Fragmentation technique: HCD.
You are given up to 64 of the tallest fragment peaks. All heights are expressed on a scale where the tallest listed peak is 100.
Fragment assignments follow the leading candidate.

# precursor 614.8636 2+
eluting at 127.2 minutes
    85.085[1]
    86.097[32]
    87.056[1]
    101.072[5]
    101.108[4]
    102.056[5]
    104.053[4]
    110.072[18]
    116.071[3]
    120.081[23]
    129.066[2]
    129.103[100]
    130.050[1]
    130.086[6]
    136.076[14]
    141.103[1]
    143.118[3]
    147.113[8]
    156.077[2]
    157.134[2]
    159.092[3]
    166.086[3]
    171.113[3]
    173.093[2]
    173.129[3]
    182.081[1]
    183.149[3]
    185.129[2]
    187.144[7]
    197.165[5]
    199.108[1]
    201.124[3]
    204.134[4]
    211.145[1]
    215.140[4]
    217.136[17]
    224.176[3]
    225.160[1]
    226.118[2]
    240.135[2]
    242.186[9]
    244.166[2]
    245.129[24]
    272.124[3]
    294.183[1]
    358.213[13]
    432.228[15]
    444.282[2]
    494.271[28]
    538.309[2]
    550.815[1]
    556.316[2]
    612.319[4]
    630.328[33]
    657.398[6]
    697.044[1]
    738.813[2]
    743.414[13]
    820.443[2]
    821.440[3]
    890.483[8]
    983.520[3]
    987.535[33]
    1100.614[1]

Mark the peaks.
86.097 imm. L/I, 101.108 a1, 104.053 imm. M, 120.081 imm. F, 129.103 y1-H2O, 130.086 y1-NH3, 147.113 y1, 171.113 int(PT-CO), 183.149 int(LP-CO), 199.108 int(PT), 204.134 y2, 211.145 int(LP), 217.136 int(PF-CO), 224.176 b2-H2O, 225.160 b2-NH3, 242.186 b2, 245.129 int(PF), 358.213 int(LPF), 432.228 y4, 494.271 y9++, 550.815 y10++, 556.316 int(PFLPT), 612.319 y6-H2O, 630.328 y6, 743.414 y7, 890.483 y8, 987.535 y9, 1100.614 y10

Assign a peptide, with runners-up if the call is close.
KLPFLPTPMGK (firm, 99%)

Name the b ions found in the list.
b2.